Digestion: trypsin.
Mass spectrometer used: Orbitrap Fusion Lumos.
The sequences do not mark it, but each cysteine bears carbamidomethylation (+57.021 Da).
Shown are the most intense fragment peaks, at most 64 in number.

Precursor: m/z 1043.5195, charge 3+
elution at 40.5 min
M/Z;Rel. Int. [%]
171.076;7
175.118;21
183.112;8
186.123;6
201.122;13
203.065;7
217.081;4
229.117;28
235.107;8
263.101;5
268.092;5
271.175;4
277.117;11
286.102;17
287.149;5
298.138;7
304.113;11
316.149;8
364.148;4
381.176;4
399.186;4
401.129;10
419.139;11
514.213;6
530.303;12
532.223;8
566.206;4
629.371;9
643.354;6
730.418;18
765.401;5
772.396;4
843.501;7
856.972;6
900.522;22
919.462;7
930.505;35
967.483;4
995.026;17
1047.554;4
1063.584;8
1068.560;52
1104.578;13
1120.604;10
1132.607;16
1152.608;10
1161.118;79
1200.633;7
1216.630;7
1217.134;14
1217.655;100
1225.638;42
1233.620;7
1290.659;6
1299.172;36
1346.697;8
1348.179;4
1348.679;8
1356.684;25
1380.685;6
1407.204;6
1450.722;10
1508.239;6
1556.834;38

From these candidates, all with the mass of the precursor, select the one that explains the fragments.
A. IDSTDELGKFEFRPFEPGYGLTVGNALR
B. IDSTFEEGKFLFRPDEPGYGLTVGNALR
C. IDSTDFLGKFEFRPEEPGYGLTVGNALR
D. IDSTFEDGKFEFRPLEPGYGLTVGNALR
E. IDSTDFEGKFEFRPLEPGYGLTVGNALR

E

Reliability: firm
Ion assignments: 175.118 [y1 +R], 530.303 [y5], 629.371 [y6 +V], 730.418 [y7 +T], 843.501 [y8 +L], 900.522 [y9 +G], 1063.584 [y10 +Y], 1120.604 [y11 +G], 1217.655 [y12 +P], 1346.697 [y13 +E], 1556.834 [y15 +PL], 856.972 [y16²⁺ +R], 930.505 [y17²⁺ +F], 995.026 [y18²⁺ +E], 1068.560 [y19²⁺ +F], 1132.607 [y20²⁺ +K], 1161.118 [y21²⁺ +G], 1225.638 [y22²⁺ +E], 1299.172 [y23²⁺ +F], 1356.684 [y24²⁺ +D], 1407.204 [y25²⁺ +T], 1450.722 [y26²⁺ +S], 967.483 [y26³⁺], 1508.239 [y27²⁺ +D], 229.117 [b2 +ID], 316.149 [b3 +S], 532.223 [b5 +TD], 271.175 [y2-NH3], 1200.633 [y12-NH3], 1152.608 [y21-NH3²⁺], 1216.630 [y22-H2O²⁺], 1217.134 [y22-NH3²⁺], 1290.659 [y23-NH3²⁺], 1348.179 [y24-NH3²⁺], 298.138 [b3-H2O], 399.186 [b4-H2O], 514.213 [b5-H2O], 201.122 [a2], 186.123 [int(GK)], 203.065 [int(DS)], 217.081 [int(TD)], 235.107 [int(DF-CO)], 263.101 [int(DF)], 277.117 [int(FE)], 286.102 [int(DST-H2O)], 304.113 [int(DST)], 364.148 [int(TDF)], 419.139 [int(DSTD)], 1348.679 [y24-NH3²⁺ iso1]